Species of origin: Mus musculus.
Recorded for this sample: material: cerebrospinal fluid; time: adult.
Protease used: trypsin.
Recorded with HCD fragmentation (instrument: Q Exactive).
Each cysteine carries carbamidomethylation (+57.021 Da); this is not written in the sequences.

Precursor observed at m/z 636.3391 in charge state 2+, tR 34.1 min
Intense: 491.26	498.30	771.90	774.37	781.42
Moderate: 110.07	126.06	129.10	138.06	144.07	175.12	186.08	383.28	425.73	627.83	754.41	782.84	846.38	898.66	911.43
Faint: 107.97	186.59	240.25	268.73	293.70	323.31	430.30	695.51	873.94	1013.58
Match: LLRDPADASGTR
Reliability: 90%
Alternative assignments: none found
PTMs: none | Molecular formula: C52H90N18O19 | Calculated monoisotopic mass: 1270.6630 Da | Mass error: +0.5 ppm | Share of listed intensity explained: 49% | Protein match: Secretogranin-1 (Chgb, P16014) | Position in protein: 85-96 | Residues the ladder does not order: L1-R3, P5-D7, A8-T11
Matched peaks: y5 491.26, y8 774.37, b7 781.42, b4 498.30, parent-17^2+ 627.83, y1 175.12, b3 383.28